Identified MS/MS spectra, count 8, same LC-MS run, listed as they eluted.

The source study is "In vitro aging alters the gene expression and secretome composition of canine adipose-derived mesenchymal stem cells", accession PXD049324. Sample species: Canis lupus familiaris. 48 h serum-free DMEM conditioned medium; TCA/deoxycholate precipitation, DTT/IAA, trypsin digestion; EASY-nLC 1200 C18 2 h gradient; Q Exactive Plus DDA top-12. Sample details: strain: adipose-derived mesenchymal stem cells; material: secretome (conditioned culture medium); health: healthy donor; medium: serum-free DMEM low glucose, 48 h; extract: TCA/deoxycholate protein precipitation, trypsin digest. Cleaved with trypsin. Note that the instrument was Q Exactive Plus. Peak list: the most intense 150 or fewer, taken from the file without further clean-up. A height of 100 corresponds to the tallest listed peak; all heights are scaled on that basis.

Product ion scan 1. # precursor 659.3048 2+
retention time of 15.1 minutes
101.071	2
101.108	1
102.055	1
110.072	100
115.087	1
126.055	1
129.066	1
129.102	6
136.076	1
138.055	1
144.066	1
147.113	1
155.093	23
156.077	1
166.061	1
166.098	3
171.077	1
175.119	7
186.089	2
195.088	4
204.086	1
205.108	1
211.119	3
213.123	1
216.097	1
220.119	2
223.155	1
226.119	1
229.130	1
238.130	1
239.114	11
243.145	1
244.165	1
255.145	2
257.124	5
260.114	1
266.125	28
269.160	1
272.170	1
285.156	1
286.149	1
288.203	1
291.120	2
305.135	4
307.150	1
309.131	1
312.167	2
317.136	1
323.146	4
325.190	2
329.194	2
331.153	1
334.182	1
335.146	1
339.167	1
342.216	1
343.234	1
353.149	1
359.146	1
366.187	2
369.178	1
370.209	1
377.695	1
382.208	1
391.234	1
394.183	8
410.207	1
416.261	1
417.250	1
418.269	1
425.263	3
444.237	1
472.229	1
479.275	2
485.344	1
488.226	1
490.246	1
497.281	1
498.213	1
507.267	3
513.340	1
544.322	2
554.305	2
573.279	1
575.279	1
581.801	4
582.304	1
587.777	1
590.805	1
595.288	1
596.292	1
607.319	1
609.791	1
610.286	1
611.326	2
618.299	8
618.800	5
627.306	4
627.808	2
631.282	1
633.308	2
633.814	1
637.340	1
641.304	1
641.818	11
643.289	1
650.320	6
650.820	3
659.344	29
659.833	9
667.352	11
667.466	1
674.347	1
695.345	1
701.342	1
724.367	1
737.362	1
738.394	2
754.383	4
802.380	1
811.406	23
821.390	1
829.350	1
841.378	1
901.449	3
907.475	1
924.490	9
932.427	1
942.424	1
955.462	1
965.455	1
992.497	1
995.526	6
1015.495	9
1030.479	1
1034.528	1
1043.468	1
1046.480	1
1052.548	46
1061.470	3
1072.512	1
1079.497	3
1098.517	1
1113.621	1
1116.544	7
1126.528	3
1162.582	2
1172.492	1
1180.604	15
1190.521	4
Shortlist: {"HTNYTM[Oxidation]EHIR": "99%"}
Calculated mass: 1316.5932 Da
Precursor mass error: +1.4 ppm
Matched intensity: 31%
Residues whose order the peaks leave open: H1-T2
Matched peaks: {"102.055": "imm E", "110.072": "imm H", "136.076": "imm Y", "175.119": "y1", "211.119": "a2", "239.114": "b2", "288.203": "y2", "335.146": "b3-H2O", "425.263": "y3", "498.213": "b4-H2O", "554.305": "y4", "627.306": "p-CH4SO++", "627.808": "p-CH4SO++ 13C", "637.340": "y5-CH4SO", "701.342": "y5", "738.394": "y6-CH4SO", "802.380": "y6", "829.350": "b7-CH4SO", "901.449": "y7-CH4SO", "965.455": "y7", "1015.495": "y8-CH4SO", "1061.470": "y8-H2O", "1079.497": "y8", "1116.544": "y9-CH4SO"}

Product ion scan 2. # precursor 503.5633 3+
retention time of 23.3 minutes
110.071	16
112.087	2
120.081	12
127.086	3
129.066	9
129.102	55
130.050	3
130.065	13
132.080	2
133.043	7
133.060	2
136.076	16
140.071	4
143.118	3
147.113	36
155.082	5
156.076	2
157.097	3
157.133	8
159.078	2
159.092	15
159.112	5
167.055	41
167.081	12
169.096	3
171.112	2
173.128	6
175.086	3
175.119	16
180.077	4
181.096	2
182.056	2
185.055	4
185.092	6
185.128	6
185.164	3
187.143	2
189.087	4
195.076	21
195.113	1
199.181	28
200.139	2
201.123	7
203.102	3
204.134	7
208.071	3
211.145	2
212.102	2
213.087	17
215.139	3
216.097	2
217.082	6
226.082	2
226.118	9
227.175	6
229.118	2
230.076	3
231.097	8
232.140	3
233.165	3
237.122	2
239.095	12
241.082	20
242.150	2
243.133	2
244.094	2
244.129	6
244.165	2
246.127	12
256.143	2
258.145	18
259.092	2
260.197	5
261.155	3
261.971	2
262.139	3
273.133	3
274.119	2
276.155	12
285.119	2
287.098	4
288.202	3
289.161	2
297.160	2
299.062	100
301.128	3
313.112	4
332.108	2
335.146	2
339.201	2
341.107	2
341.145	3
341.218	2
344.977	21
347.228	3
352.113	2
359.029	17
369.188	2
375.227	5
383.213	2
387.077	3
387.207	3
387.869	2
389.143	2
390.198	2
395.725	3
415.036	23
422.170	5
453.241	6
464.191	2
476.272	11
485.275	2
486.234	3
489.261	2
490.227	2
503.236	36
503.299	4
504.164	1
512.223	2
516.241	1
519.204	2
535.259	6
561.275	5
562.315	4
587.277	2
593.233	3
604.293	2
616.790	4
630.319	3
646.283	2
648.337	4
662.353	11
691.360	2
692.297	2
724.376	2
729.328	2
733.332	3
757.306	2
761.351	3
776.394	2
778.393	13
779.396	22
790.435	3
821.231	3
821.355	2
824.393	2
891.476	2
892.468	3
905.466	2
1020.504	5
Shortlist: {"EEETDDKWTVEK": "99%"}
Calculated mass: 1507.6678 Da
Precursor mass error: +0.2 ppm
Matched intensity: 22%
Residues whose order the peaks leave open: none
Matched peaks: {"129.102": "y1-H2O", "147.113": "y1", "159.092": "imm W", "231.097": "a2", "241.082": "b2-H2O", "258.145": "y2-H2O", "259.092": "b2", "276.155": "y2", "375.227": "y3", "387.207": "y6-NH3++", "395.725": "y6++", "453.241": "y7++", "476.272": "y4", "561.275": "y9++", "616.790": "y10-H2O++", "662.353": "y5", "790.435": "y6", "905.466": "y7", "1020.504": "y8"}
Likely interfering peptide: LLSESQSIK (2+), giving b2 227.175, y2 260.197, y3 347.228, y6 691.360, y7 778.393, y8 891.476

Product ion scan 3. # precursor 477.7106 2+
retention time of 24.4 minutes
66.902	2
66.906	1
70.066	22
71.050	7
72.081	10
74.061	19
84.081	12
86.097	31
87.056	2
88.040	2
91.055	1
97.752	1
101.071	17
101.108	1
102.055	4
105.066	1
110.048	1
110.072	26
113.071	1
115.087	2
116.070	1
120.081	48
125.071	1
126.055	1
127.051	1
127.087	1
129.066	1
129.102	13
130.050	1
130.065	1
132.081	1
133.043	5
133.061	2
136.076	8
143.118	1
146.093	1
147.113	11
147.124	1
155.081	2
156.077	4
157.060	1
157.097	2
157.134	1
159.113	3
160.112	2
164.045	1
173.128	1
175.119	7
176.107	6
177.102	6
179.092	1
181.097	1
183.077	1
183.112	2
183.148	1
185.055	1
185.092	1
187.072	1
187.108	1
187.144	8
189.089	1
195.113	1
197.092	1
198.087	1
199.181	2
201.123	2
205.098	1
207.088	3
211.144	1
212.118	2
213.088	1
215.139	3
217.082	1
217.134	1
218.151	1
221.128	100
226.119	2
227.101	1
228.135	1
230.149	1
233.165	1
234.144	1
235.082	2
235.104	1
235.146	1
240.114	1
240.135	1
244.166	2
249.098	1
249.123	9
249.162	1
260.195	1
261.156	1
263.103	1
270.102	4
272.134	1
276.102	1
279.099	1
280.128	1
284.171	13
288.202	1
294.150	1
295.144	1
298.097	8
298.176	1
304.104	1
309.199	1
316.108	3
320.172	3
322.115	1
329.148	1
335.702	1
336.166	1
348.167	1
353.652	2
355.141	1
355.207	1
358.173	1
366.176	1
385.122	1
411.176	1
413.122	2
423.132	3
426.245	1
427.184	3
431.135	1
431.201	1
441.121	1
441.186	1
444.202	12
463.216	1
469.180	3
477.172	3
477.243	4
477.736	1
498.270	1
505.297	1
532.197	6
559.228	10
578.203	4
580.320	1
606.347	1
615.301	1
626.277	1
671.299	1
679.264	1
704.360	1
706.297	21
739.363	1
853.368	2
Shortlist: {"TFFDC[Carbamidomethyl]HK": "99%"}
Calculated mass: 953.4065 Da
Precursor mass error: +0.1 ppm
Matched intensity: 56%
Residues whose order the peaks leave open: none
Matched peaks: {"74.061": "a1", "84.081": "imm K-NH3", "88.040": "imm D", "101.108": "imm K", "110.072": "imm H", "120.081": "imm F", "129.102": "y1-H2O", "133.043": "imm C(cam)", "147.113": "y1", "221.128": "a2", "249.123": "b2", "263.103": "int(FD)", "270.102": "int(C[Carbamidomethyl]H-CO)", "284.171": "y2", "295.144": "int(FF)", "298.097": "int(C[Carbamidomethyl]H)", "353.652": "y5++", "413.122": "int(DC[Carbamidomethyl]H)", "423.132": "int(FDC[Carbamidomethyl])", "427.184": "y6++", "444.202": "y3", "559.228": "y4", "706.297": "y5", "853.368": "y6"}

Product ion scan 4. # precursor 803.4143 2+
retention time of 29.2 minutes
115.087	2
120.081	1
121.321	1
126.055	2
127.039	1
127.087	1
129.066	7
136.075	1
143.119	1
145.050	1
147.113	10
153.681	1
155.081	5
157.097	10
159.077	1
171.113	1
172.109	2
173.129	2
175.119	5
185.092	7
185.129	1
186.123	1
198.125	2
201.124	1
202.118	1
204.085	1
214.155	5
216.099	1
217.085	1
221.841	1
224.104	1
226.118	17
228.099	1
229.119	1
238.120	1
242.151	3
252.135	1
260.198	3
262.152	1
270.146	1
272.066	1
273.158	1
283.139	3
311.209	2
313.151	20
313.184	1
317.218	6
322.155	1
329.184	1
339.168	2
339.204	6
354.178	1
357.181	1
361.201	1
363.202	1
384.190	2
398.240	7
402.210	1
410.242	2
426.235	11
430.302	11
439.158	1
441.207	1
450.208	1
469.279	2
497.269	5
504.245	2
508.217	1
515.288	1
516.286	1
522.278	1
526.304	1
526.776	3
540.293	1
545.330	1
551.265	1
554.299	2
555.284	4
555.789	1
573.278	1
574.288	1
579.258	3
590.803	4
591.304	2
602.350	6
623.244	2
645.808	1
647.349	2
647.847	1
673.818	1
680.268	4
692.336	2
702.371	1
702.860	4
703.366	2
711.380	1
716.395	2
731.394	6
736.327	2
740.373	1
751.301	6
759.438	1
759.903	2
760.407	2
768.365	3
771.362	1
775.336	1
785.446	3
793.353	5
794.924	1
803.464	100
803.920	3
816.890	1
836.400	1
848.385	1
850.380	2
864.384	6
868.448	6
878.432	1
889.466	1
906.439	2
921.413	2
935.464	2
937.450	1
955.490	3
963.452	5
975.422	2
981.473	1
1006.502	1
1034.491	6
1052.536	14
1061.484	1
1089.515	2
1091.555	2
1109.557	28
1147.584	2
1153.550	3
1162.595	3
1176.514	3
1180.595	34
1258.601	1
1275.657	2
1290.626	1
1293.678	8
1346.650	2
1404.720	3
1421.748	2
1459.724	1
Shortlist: {"SPQIAGPSHEGDLGLK": "99%"}
Calculated mass: 1604.8158 Da
Precursor mass error: -1.1 ppm
Matched intensity: 56%
Residues whose order the peaks leave open: none
Matched peaks: {"127.087": "int(GP-CO)", "129.066": "int(AG)", "143.119": "int(LG-CO)", "147.113": "y1", "155.081": "int(GP)", "157.097": "a2", "171.113": "int(LG)", "185.092": "b2", "185.129": "int(IA)", "198.125": "int(PQ-CO)", "201.124": "int(DL-CO)", "214.155": "int(QI-CO)", "226.118": "int(PQ)", "229.119": "int(DL)", "242.151": "int(QI)", "260.198": "y2", "313.151": "b3", "317.218": "y3", "339.204": "int(PQI)", "398.240": "a4", "410.242": "int(PQIA)", "426.235": "b4", "430.302": "y4", "439.158": "int(HEGD)", "469.279": "a5", "497.269": "b5", "508.217": "int(PSHEG)", "526.776": "y10++", "545.330": "y5", "554.299": "b6", "555.284": "y11++", "555.789": "y11++ 13C", "590.803": "y12++", "591.304": "y12++ 13C", "602.350": "y6", "623.244": "int(PSHEGD)", "647.349": "y13++", "647.847": "y13++ 13C", "673.818": "b14++", "702.371": "y14-H2O++", "702.860": "y14-NH3++", "703.366": "y14-NH3++ 13C", "711.380": "y14++", "731.394": "y7", "759.903": "y15++", "760.407": "y15++ 13C", "868.448": "y8", "955.490": "y9", "1052.536": "y10", "1091.555": "y11-H2O", "1109.557": "y11", "1162.595": "y12-H2O", "1176.514": "b12", "1180.595": "y12", "1275.657": "y13-H2O", "1293.678": "y13", "1346.650": "b14", "1404.720": "y14-NH3", "1421.748": "y14", "1459.724": "b15"}

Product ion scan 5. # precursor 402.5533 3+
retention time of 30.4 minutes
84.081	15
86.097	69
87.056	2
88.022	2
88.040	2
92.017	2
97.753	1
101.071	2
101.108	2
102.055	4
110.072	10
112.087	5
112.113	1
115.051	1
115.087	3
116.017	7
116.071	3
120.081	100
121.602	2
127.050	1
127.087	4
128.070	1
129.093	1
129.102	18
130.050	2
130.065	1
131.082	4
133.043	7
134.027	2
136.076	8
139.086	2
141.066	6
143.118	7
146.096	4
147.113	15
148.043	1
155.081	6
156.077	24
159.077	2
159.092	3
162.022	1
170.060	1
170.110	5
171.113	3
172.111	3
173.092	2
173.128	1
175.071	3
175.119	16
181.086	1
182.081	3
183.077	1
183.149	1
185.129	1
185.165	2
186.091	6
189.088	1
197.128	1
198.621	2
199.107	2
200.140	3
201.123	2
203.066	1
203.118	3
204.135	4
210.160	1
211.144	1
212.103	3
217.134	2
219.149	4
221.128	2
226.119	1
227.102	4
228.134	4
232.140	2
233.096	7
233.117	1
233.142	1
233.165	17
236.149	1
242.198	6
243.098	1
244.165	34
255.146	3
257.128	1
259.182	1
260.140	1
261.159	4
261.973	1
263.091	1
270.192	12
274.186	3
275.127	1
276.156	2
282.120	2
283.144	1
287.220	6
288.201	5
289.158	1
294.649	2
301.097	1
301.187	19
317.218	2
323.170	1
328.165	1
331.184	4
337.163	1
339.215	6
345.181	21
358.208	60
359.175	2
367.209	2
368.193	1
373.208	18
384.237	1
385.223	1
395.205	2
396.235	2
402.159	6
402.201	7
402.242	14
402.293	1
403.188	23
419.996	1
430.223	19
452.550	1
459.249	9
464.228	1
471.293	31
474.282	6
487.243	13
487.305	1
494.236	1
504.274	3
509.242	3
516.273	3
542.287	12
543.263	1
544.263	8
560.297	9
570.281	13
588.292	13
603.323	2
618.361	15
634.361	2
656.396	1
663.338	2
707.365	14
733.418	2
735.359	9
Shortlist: {"RLC[Carbamidomethyl]GTFLGGPK": "99%"}
Calculated mass: 1204.6387 Da
Precursor mass error: -0.5 ppm
Matched intensity: 61%
Residues whose order the peaks leave open: R1-L2
Matched peaks: {"84.081": "imm K-NH3", "86.097": "imm L/I", "87.056": "int(GG-CO)", "101.108": "imm K", "112.087": "imm R-NH3", "115.051": "int(GG)", "120.081": "imm F", "127.087": "b2-NH3++", "129.102": "y1-H2O", "131.082": "int(GT-CO)", "133.043": "imm C(cam)", "141.066": "int(GT-H2O)", "143.118": "int(LG-CO)", "147.113": "y1", "155.081": "int(GP)", "159.077": "int(GT)", "171.113": "int(LG)", "212.103": "int(GGP)", "228.134": "int(LGG)", "233.165": "int(FL-CO)", "236.149": "y5++", "242.198": "a2", "244.165": "y2", "261.159": "int(FL)", "270.192": "b2", "294.649": "b5++", "301.187": "y3", "358.208": "y4", "359.175": "b6-H2O++", "430.223": "b3", "459.249": "a4", "471.293": "y5", "487.243": "b4", "516.273": "y10-H2O++", "560.297": "a5", "570.281": "b5-H2O", "588.292": "b5", "603.323": "p++", "618.361": "y6", "707.365": "a6", "735.359": "b6"}

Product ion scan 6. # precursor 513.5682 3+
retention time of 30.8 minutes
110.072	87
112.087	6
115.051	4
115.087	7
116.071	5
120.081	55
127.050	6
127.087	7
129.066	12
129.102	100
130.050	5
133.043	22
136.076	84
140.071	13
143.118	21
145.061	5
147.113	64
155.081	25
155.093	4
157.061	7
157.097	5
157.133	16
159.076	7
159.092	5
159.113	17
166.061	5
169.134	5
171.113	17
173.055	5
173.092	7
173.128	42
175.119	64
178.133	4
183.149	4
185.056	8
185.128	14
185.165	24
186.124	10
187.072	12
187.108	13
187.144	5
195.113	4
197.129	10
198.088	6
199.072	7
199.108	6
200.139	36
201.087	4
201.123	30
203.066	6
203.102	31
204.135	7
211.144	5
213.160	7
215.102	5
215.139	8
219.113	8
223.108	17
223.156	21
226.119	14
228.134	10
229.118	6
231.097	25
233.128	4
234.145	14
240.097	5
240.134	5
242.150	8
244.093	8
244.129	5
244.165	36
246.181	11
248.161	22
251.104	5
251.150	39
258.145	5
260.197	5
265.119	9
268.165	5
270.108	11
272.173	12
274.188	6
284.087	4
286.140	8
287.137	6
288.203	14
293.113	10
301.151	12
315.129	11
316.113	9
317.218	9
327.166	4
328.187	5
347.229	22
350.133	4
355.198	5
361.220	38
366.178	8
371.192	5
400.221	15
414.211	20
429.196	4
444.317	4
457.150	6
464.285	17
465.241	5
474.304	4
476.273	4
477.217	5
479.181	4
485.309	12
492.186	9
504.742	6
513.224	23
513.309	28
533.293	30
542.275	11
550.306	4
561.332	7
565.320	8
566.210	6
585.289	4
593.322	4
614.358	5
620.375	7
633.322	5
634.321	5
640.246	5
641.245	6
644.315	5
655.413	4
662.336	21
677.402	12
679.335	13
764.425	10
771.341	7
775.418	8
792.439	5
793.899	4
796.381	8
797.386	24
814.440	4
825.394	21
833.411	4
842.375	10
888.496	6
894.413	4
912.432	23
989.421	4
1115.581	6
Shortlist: {"QDAC[Carbamidomethyl]QGDSGGVFAVK": "90%"}
Calculated mass: 1537.6831 Da
Precursor mass error: -0.2 ppm
Matched intensity: 18%
Residues whose order the peaks leave open: Q1-D2, C4-D7, G10-V11
Matched peaks: {"120.081": "imm F", "129.102": "y1-H2O", "133.043": "imm C(cam)", "147.113": "y1", "159.113": "y3++", "244.093": "b2", "246.181": "y2", "287.137": "a3", "315.129": "b3", "317.218": "y3", "457.150": "b4-H2O", "464.285": "y4", "620.375": "y6", "677.402": "y7", "764.425": "y8"}

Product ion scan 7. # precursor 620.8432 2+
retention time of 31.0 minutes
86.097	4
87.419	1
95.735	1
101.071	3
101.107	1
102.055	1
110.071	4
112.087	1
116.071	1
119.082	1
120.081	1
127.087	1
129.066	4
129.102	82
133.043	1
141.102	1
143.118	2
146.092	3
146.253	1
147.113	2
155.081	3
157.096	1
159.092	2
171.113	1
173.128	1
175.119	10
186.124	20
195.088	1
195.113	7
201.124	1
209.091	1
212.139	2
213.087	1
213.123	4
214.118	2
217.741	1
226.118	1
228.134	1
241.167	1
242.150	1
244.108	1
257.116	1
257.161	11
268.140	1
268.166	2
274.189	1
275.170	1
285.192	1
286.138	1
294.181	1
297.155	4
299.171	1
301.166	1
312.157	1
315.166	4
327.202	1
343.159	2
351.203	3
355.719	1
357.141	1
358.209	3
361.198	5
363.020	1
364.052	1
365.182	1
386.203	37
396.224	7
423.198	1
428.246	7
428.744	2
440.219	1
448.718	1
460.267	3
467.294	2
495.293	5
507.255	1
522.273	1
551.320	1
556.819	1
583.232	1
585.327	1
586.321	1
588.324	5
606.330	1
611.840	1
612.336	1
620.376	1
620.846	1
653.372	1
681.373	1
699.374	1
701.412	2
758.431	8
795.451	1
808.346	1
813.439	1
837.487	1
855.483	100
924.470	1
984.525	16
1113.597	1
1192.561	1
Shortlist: {"AGKEPGLQVWR": "99%"}
Calculated mass: 1239.6724 Da
Precursor mass error: -0.4 ppm
Matched intensity: 66%
Residues whose order the peaks leave open: none
Matched peaks: {"86.097": "imm L/I", "101.071": "a2", "101.107": "imm K", "102.055": "imm E", "112.087": "imm R-NH3", "127.087": "int(PG-CO)", "129.066": "b2", "143.118": "int(GL-CO)", "155.081": "int(PG)", "159.092": "imm W", "171.113": "int(GL)", "175.119": "y1", "186.124": "int(GK)", "228.134": "int(QV)", "242.150": "int(LQ)", "257.161": "b3", "268.166": "int(PGL)", "297.155": "int(GKE-H2O)", "299.171": "int(GLQ)", "315.166": "int(GKE)", "358.209": "a4", "361.198": "y2", "386.203": "b4", "396.224": "int(PGLQ)", "428.246": "y7++", "428.744": "y7++ 13C", "460.267": "y3", "495.293": "int(PGLQV)", "556.819": "y9++", "585.327": "y10++", "588.324": "y4", "611.840": "p-H2O++", "612.336": "p-H2O++ 13C", "620.846": "p++", "681.373": "int(PGLQVW)", "701.412": "y5", "758.431": "y6", "855.483": "y7", "984.525": "y8"}

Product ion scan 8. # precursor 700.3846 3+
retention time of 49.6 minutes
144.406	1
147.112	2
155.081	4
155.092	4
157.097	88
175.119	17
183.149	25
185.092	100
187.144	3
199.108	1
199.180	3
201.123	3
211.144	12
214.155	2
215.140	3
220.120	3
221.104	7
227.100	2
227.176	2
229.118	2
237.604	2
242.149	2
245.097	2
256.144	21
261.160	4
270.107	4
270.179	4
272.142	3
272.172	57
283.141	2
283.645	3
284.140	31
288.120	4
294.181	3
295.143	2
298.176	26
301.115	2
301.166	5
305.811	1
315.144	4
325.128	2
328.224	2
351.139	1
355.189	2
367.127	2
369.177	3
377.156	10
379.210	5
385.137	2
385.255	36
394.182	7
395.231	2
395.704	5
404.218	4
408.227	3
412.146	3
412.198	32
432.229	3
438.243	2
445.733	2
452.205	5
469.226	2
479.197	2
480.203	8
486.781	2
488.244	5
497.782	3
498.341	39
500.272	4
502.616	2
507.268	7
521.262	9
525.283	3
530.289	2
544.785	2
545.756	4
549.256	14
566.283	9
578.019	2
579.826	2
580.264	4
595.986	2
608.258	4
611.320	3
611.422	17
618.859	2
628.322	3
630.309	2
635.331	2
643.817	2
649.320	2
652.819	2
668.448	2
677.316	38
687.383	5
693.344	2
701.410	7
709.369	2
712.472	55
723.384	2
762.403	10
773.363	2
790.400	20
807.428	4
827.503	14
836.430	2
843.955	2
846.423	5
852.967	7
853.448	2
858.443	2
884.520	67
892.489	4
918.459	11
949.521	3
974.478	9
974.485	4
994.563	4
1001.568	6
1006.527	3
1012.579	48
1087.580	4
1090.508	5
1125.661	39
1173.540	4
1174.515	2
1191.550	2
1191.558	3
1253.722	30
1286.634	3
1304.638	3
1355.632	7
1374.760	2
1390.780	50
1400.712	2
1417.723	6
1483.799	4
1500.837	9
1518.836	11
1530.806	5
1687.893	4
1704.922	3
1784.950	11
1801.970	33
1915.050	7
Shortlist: {"SPLPWQHQLQGDTLIIPR": "99%"}
Calculated mass: 2098.1324 Da
Precursor mass error: -0.2 ppm
Matched intensity: 78%
Residues whose order the peaks leave open: S1-P2
Matched peaks: {"157.097": "a2", "175.119": "y1", "183.149": "int(PL-CO)", "185.092": "b2", "187.144": "int(TL-CO)", "199.180": "int(LI-CO)", "211.144": "int(PL)", "214.155": "int(QL-CO)", "215.140": "int(TL)", "227.176": "int(LI)", "242.149": "int(QL)", "256.144": "int(PW-CO)", "270.179": "a3", "272.172": "y2", "284.140": "int(PW)", "298.176": "b3", "301.115": "int(QGD)", "315.144": "int(WQ)", "328.224": "int(TLI)", "379.210": "int(HQL)", "385.255": "y3", "394.182": "int(QHQ)", "395.231": "b4", "412.198": "int(PWQ)", "452.205": "int(WQH)", "497.782": "y9-H2O++", "498.341": "y4", "507.268": "int(QHQL)", "525.283": "int(LPWQ)", "549.256": "int(PWQH)", "580.264": "int(WQHQ)", "611.422": "y5", "677.316": "int(PWQHQ)", "687.383": "y12-NH3++", "709.369": "b6", "712.472": "y6", "790.400": "int(PWQHQL)", "827.503": "y7", "843.955": "y14-H2O++", "846.423": "b7", "852.967": "y14++", "884.520": "y8", "892.489": "y15-H2O++", "949.521": "y16-NH3++", "974.485": "b8", "994.563": "y9-H2O", "1012.579": "y9", "1125.661": "y10", "1253.722": "y11", "1390.780": "y12", "1500.837": "y13-H2O", "1518.836": "y13", "1687.893": "y14-NH3", "1704.922": "y14", "1784.950": "y15-NH3", "1801.970": "y15", "1915.050": "y16"}